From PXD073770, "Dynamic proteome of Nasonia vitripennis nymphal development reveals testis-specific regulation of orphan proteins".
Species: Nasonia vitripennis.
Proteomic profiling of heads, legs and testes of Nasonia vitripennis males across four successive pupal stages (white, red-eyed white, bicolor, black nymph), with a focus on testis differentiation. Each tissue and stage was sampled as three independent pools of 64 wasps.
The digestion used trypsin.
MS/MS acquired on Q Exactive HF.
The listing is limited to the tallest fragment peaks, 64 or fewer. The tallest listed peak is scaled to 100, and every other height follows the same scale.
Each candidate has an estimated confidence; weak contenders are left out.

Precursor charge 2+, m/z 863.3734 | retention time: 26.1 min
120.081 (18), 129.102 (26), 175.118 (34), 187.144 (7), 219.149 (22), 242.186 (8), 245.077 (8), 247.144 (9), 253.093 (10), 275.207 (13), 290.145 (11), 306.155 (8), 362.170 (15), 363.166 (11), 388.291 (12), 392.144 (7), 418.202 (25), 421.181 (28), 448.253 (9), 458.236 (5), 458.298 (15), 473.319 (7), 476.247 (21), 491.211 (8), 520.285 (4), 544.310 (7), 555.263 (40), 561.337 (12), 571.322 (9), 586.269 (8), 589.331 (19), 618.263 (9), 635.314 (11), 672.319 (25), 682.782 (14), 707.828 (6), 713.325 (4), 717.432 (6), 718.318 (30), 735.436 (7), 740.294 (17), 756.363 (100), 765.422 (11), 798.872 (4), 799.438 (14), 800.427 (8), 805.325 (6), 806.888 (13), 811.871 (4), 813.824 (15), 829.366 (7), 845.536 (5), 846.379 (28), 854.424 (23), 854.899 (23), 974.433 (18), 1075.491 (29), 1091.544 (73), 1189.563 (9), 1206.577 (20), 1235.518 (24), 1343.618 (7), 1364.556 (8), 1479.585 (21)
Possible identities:
- VFDEC(cam)TQQYHQDR 0.90
Modified residues: carbamidomethylation on C5
Precursor error: +6.3 ppm
Share of listed intensity explained: 40%
Bond coverage: 12 of 12
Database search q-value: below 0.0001
Precursor neutral mass: 1724.732 Da
Order taken from the database: none
Peak identities:
m/z 120.08: immonium F
m/z 175.12: y1
m/z 219.15: a2
m/z 247.14: b2
m/z 290.15: y2
m/z 362.17: b3
m/z 392.14: int. FDE
m/z 418.20: y3
m/z 491.21: b4
m/z 555.26: y4
m/z 618.26: y9²⁺
m/z 682.78: y10²⁺
m/z 718.32: y5
m/z 740.29: y11²⁺
m/z 805.33: y12-NH3²⁺
m/z 813.82: y12²⁺
m/z 829.37: y6-NH3
m/z 846.38: y6
m/z 974.43: y7
m/z 1075.49: y8
m/z 1235.52: y9
m/z 1364.56: y10
m/z 1479.59: y11